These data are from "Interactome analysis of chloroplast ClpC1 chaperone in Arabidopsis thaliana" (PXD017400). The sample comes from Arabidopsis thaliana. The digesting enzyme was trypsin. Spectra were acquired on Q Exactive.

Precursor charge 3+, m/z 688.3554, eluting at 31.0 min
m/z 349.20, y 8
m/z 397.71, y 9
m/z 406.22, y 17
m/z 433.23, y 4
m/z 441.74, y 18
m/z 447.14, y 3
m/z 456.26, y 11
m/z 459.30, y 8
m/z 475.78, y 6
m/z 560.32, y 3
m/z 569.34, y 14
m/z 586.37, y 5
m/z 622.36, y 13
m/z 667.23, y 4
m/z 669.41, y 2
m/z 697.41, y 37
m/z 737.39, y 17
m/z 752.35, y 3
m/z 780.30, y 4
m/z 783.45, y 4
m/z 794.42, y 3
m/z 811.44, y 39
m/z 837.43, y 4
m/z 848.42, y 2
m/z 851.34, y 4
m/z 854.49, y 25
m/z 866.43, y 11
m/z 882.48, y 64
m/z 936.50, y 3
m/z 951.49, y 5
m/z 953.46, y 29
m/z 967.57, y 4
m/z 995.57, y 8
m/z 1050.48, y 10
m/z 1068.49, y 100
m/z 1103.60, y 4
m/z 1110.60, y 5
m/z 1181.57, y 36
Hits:
1. LRADLQNAIDSEDYGLAAK (0.99)
Modified residues: none
Mass error: +5.5 ppm
Explained intensity: 91%
Bond coverage: 11 of 18
Measured neutral mass: 2062.044 Da
Residues the ladder does not order: L1-D4, G15-K19
Fragment matches: 1068.49: y10 | 882.48: b8 | 811.44: b7 | 697.41: b6 | 1181.57: y11 | 953.46: y9 | 854.49: a8 | 441.74: b8++ | 406.22: b7++ | 737.39: y7 | 569.34: b5 | 622.36: y6 | 866.43: y8 | 456.26: b4 | 1050.48: y10-H2O | 397.71: b7-NH3++ | 459.30: y5 | 995.57: b9 | 349.20: b6++ | 1110.60: b10 | 783.45: a7 | 433.23: b8-NH3++ | 447.14: DSED internal | 794.42: b7-NH3 | 669.41: a6 | 848.42: y8-H2O